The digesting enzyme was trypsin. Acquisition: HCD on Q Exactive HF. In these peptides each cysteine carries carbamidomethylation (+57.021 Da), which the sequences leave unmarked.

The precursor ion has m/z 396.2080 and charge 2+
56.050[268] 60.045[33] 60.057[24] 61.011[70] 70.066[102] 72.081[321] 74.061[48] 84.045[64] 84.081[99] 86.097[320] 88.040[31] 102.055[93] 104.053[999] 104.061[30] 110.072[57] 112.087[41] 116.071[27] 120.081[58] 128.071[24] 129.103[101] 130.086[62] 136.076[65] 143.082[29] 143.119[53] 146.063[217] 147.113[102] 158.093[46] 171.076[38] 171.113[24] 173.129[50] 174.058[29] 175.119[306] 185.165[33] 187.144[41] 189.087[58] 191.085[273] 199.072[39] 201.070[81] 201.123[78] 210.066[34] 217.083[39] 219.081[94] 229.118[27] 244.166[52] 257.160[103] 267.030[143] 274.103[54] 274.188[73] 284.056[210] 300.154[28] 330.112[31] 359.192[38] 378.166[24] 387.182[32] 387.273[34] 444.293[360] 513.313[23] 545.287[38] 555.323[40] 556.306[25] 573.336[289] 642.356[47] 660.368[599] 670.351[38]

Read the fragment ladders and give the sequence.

The 2+ precursor at m/z 396.2080 corresponds to a neutral mass of 790.401 Da.

y series (read from the C-terminus; start 19.018, water plus a proton):
y1 175.119: +156.101 = R
y2 274.188: +99.069 = V
y3 387.273: +113.085 = L/I
y4 444.293: +57.020 = G
y5 573.336: +129.043 = E
y6 660.368: +87.032 = S
From the final y ion to the whole peptide (MH+): 131.04 = M

The assignment is MSEGIVR, and calculation gives its mass as 790.401 Da. The ladders do not distinguish L from I.

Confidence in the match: very strong
Peak identities:
60.045  Imm-S
72.081  Imm-V
84.045  Imm-E-H2O
86.097  Imm-L/I
102.055  Imm-E
104.053  Imm-M
112.087  Imm-R-NH3
143.119  internal GI-CO
158.093  y1-NH3+
171.113  internal GI
175.119  y1+
189.087  internal SE-CO
191.085  a2+
199.072  internal SE-H2O
201.070  b2-H2O+
217.083  internal SE
219.081  b2+
257.160  y2-NH3+
274.103  internal SEG
274.188  y2+
300.154  internal EGI
330.112  b3-H2O+
387.273  y3+
444.293  y4+
555.323  y5-H2O+
556.306  y5-NH3+
573.336  y5+
642.356  y6-H2O+
660.368  y6+